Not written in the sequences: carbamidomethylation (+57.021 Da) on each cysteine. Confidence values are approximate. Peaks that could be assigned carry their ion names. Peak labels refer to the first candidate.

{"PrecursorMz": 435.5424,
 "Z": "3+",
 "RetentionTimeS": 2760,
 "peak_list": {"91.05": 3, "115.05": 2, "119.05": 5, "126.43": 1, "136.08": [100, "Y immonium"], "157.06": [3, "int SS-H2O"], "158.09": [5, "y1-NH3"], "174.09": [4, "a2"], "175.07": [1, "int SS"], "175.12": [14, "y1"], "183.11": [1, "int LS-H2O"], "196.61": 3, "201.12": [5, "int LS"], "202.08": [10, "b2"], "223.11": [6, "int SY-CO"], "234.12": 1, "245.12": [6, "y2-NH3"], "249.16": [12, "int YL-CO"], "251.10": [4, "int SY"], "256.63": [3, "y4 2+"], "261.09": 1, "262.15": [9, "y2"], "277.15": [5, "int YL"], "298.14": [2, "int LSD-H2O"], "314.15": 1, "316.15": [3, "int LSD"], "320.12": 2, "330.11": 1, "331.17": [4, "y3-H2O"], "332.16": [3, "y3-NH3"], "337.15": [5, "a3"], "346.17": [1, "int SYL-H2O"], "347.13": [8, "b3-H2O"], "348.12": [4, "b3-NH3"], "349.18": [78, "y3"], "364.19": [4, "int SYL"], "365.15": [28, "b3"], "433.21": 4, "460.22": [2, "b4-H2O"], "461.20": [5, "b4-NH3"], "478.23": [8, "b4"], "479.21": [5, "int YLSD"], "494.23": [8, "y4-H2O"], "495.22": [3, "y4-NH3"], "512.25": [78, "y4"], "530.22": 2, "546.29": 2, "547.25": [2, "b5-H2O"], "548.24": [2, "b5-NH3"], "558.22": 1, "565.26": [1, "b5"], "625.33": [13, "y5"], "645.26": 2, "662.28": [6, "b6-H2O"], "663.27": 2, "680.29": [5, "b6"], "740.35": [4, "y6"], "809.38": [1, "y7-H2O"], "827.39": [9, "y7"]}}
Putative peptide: NSYLSDLYSSR
Confidence: 0.99
Precursor error: +0.7 ppm | Share of listed intensity explained: 94% | Backbone bonds with an ion: 9 of 10 | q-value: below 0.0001 | Protein: NAD-dependent epimerase/dehydratase domain-containing protein (SMACR_06898, A0A8S8ZZ93) | Species: Sordaria macrospora | Precursor neutral mass: 1303.605 Da

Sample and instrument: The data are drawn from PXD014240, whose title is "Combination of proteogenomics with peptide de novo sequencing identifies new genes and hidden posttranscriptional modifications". Sample source (organism): Sordaria macrospora. Sample conditions: strain: R19027 (wild type); genotype: wild type; genome: PRJNA391581; material: mycelium; time: 7 days; medium: BMM liquid medium; method: trypsin digestion, pH 8. Protein digestion was performed with trypsin.